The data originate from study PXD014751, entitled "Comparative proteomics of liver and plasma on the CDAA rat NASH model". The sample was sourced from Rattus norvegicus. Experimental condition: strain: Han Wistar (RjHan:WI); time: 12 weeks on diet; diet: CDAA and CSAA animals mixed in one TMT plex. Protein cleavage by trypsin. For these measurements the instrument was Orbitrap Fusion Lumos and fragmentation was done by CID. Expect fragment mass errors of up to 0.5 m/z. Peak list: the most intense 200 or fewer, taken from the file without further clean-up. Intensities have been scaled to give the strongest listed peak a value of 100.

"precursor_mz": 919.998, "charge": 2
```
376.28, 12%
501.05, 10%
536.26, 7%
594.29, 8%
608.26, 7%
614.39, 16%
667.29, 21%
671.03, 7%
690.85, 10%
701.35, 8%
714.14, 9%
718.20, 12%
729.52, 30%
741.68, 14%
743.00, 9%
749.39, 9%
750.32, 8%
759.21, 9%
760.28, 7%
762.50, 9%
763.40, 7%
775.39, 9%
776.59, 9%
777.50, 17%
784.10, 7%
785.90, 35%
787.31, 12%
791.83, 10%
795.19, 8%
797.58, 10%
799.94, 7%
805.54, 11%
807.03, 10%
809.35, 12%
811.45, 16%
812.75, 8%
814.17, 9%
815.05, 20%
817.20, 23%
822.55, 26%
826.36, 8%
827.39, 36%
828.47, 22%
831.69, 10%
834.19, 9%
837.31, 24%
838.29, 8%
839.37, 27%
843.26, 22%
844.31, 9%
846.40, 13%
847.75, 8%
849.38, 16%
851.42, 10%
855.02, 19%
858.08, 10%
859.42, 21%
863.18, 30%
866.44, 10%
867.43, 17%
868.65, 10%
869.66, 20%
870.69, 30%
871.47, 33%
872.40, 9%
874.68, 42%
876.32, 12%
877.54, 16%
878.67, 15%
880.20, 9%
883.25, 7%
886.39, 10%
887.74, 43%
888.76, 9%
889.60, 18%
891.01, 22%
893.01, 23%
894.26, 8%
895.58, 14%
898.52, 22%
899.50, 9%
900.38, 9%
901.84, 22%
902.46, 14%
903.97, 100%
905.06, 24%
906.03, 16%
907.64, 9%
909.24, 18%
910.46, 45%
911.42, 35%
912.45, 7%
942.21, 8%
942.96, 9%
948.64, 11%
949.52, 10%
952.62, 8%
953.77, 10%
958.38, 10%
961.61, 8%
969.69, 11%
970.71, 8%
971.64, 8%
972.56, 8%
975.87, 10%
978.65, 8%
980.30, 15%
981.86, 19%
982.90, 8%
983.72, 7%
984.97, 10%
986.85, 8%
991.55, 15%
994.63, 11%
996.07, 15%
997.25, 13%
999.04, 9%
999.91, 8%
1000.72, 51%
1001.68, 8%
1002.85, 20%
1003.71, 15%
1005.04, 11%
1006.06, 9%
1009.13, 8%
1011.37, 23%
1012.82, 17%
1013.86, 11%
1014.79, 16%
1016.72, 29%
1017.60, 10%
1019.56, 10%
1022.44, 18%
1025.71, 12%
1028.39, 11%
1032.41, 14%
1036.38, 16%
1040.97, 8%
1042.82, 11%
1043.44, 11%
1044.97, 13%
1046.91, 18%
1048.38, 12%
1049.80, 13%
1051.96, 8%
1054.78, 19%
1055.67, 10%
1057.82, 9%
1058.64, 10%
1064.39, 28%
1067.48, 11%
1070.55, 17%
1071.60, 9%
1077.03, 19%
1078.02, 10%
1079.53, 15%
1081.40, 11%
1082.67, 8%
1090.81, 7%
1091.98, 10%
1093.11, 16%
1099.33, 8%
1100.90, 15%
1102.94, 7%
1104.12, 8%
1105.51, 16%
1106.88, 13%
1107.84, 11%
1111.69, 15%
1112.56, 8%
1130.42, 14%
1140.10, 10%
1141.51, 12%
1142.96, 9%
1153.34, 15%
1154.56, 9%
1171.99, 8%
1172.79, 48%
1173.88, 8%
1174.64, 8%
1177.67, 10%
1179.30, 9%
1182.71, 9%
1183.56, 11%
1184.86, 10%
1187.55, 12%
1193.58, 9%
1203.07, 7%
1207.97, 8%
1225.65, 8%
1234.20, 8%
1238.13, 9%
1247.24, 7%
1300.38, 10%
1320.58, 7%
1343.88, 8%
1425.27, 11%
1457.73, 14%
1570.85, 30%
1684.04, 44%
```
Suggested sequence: [+229.1629]-GLTLSWIGDGNNILH (about even)
Fragment ions: 614.39 b4 | 667.29 y6 | 839.37 y8 | 869.66 b6-H2O | 887.74 b6 | 888.76 b6 isotope | 952.62 y9 | 1000.72 b7 | 1001.68 b7 isotope | 1057.82 b8 | 1172.79 b9 | 1173.88 b9 isotope | 1225.65 y11 | 1343.88 b11 | 1457.73 b12 | 1570.85 b13 | 1684.04 b14